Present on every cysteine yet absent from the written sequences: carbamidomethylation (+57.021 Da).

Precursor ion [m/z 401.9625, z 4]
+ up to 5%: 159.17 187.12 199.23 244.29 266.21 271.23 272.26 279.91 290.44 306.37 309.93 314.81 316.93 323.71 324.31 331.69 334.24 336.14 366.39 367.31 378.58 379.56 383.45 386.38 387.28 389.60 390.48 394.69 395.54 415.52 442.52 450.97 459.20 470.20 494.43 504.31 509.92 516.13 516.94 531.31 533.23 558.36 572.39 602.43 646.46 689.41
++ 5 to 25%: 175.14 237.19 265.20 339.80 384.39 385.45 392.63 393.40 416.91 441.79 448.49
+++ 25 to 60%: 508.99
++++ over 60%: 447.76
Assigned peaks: y1 +R (175.14) | y6^2 (323.71) | y8^2 +VS (416.91)
Candidate: KQESVNSVSSSSIPR - 0.99
Modified residues: none; Precursor mass error: +2.7 ppm; Explained intensity: 5%; Bond coverage: 3 of 14; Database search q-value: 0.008; Measured neutral mass: 1603.821 Da

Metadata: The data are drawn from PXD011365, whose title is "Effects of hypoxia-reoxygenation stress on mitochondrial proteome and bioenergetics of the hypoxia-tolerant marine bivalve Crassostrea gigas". Origin (species): Magallana gigas. Digestion was done with trypsin. Tandem mass spectra were obtained by CID. Fragment tolerance: 0.5 m/z.